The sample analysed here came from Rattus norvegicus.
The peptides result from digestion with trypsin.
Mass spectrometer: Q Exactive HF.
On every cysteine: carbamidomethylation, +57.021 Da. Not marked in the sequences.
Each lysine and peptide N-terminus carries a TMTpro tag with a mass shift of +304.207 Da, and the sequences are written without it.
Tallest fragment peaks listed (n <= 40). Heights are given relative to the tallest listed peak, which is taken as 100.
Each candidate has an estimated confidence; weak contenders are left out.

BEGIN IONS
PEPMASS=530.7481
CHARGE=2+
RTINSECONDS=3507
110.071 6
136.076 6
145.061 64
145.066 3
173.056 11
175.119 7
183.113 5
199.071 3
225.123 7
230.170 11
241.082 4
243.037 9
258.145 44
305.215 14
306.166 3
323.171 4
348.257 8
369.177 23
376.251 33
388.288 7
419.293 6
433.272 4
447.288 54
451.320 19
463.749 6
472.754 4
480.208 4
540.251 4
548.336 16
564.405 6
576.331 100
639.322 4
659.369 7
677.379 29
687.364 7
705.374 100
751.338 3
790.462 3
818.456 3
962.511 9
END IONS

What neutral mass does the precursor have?
Take the m/z, subtract 1.00728, multiply what remains by 2, and you get 1059.482 Da.

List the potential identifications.
1. AAEELS[Phospho]G | 95%

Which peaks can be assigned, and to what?
243.037 y2 +S[Phospho]G
376.251 b1 +A
447.288 b2 +A
576.331 b3 +E
705.374 b4 +E
818.456 b5 +L
145.061 y2-H3PO4
258.145 y3-H3PO4
687.364 b4-H2O
348.257 a1
419.293 a2
548.336 a3
677.379 a4
790.462 a5
305.215 tag ion